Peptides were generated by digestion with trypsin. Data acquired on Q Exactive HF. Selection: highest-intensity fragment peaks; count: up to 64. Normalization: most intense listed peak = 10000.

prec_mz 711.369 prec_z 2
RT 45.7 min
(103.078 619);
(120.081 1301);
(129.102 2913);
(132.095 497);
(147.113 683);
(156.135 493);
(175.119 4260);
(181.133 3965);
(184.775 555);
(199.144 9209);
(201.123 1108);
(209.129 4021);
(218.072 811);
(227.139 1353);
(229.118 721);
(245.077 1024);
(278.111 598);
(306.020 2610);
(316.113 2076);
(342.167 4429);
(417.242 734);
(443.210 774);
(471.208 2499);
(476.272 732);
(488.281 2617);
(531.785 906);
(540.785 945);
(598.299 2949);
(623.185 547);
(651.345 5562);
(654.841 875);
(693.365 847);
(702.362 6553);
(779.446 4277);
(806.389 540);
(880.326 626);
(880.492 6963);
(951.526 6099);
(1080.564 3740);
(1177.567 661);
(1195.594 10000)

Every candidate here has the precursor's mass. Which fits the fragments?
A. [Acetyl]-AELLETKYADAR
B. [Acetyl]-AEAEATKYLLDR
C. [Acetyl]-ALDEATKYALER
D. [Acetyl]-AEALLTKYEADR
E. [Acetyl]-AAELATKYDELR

C
The b and y ions that match come to 3 for A, 2 for B, 16 for C, 2 for D and 3 for E.

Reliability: fairly confident, 85%
Ion assignments: {"y1": 175.12, "y3": 417.24, "y4": 488.28, "y5": 651.35, "y6": 779.45, "y7": 880.49, "y8": 951.53, "y8^2": 476.27, "y9": 1080.56, "y9^2": 540.79, "y10": 1195.59, "y10^2": 598.30, "y11^2": 654.84, "b2": 227.14, "b3": 342.17, "b4": 471.21, "y9-H2O^2": 531.79, "y10-H2O": 1177.57, "b2-H2O": 209.13, "a2": 199.14, "a4": 443.21, "parent-H2O^2": 702.36, "int LD-CO": 201.12, "int LD": 229.12, "int DE": 245.08, "int DEA": 316.11}